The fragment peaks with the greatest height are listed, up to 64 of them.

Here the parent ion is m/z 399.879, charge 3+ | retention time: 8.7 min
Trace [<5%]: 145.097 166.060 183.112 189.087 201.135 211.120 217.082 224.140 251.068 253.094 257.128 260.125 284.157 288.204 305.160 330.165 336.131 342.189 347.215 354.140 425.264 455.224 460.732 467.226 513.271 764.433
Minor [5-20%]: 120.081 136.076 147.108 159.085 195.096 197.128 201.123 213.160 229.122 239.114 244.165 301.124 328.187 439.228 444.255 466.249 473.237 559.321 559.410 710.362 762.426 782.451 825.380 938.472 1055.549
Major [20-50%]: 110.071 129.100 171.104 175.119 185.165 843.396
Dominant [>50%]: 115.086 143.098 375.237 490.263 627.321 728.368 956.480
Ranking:
1. AAVLDTHN[+0.9840]SLR (confidence 0.99)
Formula: C50H84N16O18; Monoisotopic mass: 1196.6150 Da; Explained intensity: 70%; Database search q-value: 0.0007; Measured neutral mass: 1196.615 Da
Marked peaks:
y1 +R 175.119
y2 +L 288.204
y3 +S 375.237
y4 +N[+0.9840] 490.263
y5 +H 627.321
y6 +T 728.368
y7 +D 843.396
y8 +L 956.480
y9 +V 1055.549
y4-NH3 473.237
y5-H2O^2 305.160
y6-H2O 710.362
y7-H2O 825.380
y8-H2O 938.472
b3-H2O 224.140
a2 115.086
internal SL-H2O 183.112
internal VL-CO 185.165
internal DT-CO 189.087
internal SL 201.123
internal TH-CO 211.120
internal VL 213.160
internal DT 217.082
internal TH 239.114
internal HN[+0.9840] 253.094
internal VLD 328.187
internal LDT 330.165
internal DTH-H2O 336.131
internal DTH 354.140
internal LDTH 467.226
immonium H 110.071

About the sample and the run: Proteins were digested with trypsin.